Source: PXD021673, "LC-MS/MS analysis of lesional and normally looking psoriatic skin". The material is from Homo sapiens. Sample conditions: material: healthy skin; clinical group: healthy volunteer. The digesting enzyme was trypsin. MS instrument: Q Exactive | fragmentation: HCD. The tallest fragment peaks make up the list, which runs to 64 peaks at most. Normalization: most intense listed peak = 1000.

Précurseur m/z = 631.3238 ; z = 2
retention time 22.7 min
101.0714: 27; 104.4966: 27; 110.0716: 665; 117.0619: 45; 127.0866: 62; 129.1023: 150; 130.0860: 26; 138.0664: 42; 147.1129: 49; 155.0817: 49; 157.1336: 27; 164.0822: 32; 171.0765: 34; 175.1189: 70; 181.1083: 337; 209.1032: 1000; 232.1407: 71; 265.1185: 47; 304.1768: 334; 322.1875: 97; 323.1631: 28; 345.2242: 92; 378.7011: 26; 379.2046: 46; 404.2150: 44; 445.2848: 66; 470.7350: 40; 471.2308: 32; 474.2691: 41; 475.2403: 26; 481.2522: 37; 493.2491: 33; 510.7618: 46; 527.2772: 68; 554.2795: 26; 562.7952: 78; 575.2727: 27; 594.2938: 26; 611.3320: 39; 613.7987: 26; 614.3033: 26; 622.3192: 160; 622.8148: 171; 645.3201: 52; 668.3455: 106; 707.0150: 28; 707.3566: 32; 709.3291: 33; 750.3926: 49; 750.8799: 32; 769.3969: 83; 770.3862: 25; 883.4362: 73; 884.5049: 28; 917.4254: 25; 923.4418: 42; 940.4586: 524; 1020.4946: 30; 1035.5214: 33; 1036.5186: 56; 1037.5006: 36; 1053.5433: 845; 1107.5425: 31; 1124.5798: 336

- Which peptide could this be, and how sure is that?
  * HALGNTGHEIGR - 99%

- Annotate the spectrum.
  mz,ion
110.0716,Imm-H
175.1189,y1
181.1083,a2
209.1032,b2
232.1407,y2
304.1768,b3-18
322.1875,b3
345.2242,y3
379.2046,b4
470.7350,y9^2
474.2691,y4
475.2403,b5-18
493.2491,b5
527.2772,y10^2
554.2795,y11-17^2
562.7952,y11^2
594.2938,b6
611.3320,y5
622.3192,prec-18^2
622.8148,prec-17^2
668.3455,y6
769.3969,y7
883.4362,y8
917.4254,b9
923.4418,y9-17
940.4586,y9
1035.5214,y10-18
1036.5186,y10-17
1053.5433,y10
1107.5425,y11-17
1124.5798,y11

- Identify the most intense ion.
  The annotation at m/z 209.1032 is b2, which stands for the first 2 residues (HA), charge 1+.

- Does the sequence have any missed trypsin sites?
  Zero.

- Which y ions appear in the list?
  y1, y2, y3, y4, y5, y6, y7, y8, y9, y10 and y11.

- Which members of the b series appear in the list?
  b2, b3, b4, b5, b6 and b9.